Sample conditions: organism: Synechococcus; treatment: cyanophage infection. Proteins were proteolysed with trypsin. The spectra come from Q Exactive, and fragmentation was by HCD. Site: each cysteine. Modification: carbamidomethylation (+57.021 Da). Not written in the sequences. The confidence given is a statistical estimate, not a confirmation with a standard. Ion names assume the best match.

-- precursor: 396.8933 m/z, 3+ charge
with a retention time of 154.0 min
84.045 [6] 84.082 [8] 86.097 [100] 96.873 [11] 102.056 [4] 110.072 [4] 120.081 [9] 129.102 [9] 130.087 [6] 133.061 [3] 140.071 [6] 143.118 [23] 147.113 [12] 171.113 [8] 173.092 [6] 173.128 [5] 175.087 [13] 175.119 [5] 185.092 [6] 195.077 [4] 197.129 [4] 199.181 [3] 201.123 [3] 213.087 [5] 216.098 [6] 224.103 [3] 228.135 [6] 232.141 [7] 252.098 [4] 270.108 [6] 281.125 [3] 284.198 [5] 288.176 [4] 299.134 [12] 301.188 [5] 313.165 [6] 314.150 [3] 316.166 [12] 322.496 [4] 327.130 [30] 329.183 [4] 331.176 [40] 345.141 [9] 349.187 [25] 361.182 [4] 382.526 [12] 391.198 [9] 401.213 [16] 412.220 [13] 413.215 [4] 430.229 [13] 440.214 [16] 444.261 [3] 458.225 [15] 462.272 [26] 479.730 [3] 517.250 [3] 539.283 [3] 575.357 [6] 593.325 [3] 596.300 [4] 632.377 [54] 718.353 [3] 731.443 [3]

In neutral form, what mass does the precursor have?
Take the m/z, subtract 1.00728, multiply what remains by 3, and you get 1187.658 Da.

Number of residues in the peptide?
11 residues in total.

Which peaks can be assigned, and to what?
immonium E-H2O (84.045); immonium K-NH3 (84.082); immonium L/I (86.097); a1 (102.056); y1-H2O (129.102); y1-NH3 (130.087); int. GL-CO (143.118); y1 (147.113); int. GL (171.113); b2-H2O (213.087); int. TGG (216.098); int. GGL (228.135); b3-H2O (270.108); int. GLI (284.198); y8+++ (301.188); int. IW[+15.9949] (316.166); b4-H2O (327.130); int. TGGL (329.183); y2-H2O (331.176); b4 (345.141); y2 (349.187); a5 (430.229); b5-H2O (440.214); y3-H2O (444.261); b5 (458.225); y3 (462.272); b6-H2O (539.283); y4 (575.357); b7-H2O (596.300); y5 (632.377); y6 (731.443)

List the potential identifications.
ETGGLVGLIW[+15.9949]K
ID confidence: 0.90